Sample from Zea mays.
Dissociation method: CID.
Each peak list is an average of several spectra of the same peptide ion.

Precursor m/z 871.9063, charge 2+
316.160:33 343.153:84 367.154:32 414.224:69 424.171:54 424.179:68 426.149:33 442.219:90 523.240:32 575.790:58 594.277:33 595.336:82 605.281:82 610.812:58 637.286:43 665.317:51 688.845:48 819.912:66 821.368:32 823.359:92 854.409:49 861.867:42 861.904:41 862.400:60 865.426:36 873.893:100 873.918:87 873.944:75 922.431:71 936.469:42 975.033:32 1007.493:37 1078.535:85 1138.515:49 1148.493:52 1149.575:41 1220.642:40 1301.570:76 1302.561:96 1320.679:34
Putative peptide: GADVVYTDVWASM(ox)GQK, strong
Modified residues: oxidation on M13
Monoisotopic mass: 1741.7981 Da
Bond coverage: 6 of 15
Residues whose order the peaks leave open: G1-V4, T7-D8, A11-K16
Annotation:
mz,ion
1302.56,y11 M+1
823.36,y7
442.22,b5
343.15,b4
605.28,b6
1301.57,y11
922.43,y8
414.22,a5
1138.52,y10
637.29,y6
821.37,b8